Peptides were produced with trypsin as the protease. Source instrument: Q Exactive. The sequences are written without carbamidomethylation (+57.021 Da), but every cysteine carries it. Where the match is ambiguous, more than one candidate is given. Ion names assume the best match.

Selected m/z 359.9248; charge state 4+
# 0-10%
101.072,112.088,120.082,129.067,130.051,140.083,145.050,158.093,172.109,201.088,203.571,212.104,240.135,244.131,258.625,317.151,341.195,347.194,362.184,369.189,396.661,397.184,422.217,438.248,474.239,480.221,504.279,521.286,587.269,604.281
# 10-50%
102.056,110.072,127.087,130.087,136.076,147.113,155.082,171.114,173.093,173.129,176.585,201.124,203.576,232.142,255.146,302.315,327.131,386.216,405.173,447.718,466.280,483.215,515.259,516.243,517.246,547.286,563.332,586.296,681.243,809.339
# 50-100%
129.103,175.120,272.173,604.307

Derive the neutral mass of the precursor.
1435.670 Da, which is the difference m/z − 1.00728 multiplied by 4.

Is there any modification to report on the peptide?
No modifications to list.

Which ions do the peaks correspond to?
102.056 = Imm-E, 110.072 = Imm-H, 112.088 = Imm-R-NH3, 158.093 = y1-NH3+, 175.120 = y1+, 255.146 = y2-NH3+, 272.173 = y2+, 327.131 = int PND, 369.189 = y3-NH3+, 386.216 = y3+, 396.661 = b7-NH3++, 405.173 = b7++, 483.215 = b4+, 515.259 = y4+, 809.339 = b7+

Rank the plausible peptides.
KGCHPNDIENPR (0.99)

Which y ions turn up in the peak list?
y1, y2, y3 and y4.

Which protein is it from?
Integrin beta-1 (ITGB1, P53712), residues 73 to 84.